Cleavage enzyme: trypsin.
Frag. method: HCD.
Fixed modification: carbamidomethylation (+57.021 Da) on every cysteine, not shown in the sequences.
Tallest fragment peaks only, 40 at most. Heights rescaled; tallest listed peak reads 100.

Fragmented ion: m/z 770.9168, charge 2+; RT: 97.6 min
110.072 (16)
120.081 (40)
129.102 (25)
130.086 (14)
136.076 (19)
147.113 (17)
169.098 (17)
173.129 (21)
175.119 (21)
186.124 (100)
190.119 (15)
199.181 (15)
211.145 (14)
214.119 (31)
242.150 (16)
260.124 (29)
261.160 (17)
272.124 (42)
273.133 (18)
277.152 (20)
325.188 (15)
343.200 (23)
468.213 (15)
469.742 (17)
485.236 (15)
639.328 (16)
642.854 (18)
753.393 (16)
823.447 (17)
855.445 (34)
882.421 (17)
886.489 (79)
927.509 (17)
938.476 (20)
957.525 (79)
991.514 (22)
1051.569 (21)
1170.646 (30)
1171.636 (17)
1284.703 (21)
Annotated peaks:
147.113: y1 +K
886.489: y8
957.525: y9 +A
1170.646: y11 +NV
272.124: b3 +VDG
485.236: b5 +VN
129.102: y1-H2O
130.086: y1-NH3
468.213: b5-NH3
Potential peptides:
1) VDGVNVAPEVDSVLK, 90%
Precursor mass error: +3.0 ppm
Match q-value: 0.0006
Specificity: one end was not made by the enzyme
Order not shown by the fragments: V1-G3, P8-L14